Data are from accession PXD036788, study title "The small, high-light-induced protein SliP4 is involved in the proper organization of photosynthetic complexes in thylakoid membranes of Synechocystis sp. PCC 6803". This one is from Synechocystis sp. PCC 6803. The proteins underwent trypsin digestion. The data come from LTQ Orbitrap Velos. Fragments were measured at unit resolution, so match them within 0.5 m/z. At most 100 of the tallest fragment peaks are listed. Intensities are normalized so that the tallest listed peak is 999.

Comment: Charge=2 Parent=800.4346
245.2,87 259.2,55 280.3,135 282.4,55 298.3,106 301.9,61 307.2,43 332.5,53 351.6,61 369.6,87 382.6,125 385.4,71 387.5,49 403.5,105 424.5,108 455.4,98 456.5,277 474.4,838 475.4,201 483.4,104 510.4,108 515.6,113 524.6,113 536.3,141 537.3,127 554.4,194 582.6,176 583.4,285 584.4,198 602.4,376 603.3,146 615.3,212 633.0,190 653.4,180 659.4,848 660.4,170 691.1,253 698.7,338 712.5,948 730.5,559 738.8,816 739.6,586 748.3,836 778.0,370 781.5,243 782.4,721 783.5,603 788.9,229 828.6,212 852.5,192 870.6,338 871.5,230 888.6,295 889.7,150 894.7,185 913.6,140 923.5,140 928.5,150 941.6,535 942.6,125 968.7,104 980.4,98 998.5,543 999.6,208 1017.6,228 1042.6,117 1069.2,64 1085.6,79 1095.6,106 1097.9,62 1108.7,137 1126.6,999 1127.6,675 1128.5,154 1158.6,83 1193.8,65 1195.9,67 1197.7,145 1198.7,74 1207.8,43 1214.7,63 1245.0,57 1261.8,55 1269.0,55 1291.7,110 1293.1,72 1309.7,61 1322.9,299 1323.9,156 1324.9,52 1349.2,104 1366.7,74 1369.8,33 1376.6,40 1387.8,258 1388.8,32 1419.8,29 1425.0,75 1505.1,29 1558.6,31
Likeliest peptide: IVAADIESAAGKPVTAS, 0.99
Mods: none | Calculated mass: 1598.8516 Da | Error: +1.9 ppm | Explained intensity: 51% | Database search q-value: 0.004 | Protein's organism: Synechocystis sp. | Precursor neutral mass: 1598.855 Da | Residues the ladder does not order: I1-V2, A3-I6, S8-A9, P13-V14, T15-A16
Fragment ions: y_5 (474.4), y_6 (602.4), y_7 (659.4), y_8 (730.5), y_10 (888.6), y_11 (1017.6), y_15 (1387.8), b_6 (583.4), b_7 (712.5), b_9 (870.6), b_10 (941.6), b_11 (998.5), b_12 (1126.6), b_14 (1322.9), b_16++ (748.3), y_15-H2O (1369.8), b_8-H2O (781.5), b_9-H2O (852.5), b_10-H2O (923.5), b_12-H2O (1108.7), a_10 (913.6), y_5 13C (475.4), y_6 13C (603.3), y_7 13C (660.4), y_10 13C (889.7), b_10 13C (942.6), b_12 13C (1127.6), b_14 13C (1323.9), y_15 13C (1388.8)